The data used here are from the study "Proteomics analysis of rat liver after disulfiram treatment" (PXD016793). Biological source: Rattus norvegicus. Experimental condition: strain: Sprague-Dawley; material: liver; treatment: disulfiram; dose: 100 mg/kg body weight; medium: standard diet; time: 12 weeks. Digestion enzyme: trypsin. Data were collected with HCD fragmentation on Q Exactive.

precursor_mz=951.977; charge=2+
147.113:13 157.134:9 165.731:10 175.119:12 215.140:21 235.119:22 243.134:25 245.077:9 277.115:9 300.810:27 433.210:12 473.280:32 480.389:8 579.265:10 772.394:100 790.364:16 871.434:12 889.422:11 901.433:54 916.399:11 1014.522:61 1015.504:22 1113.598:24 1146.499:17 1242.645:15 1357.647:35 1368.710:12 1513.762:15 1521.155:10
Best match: IEFGVDEVIEPSDGLQR
Estimated confidence: 99%
Could also be: none close
PTMs: none; Theoretical neutral mass: 1901.9371 Da; Organism: Rattus norvegicus
Ions assigned: 175.119 (y1), 473.280 (y4), 772.394 (y7), 901.433 (y8), 1014.522 (y9), 1113.598 (y10), 1242.645 (y11), 1357.647 (y12), 1513.762 (y14), 243.134 (b2), 790.364 (b7), 889.422 (b8), 871.434 (b8-H2O), 215.140 (a2), 245.077 (internal DE), 433.210 (internal EFGV)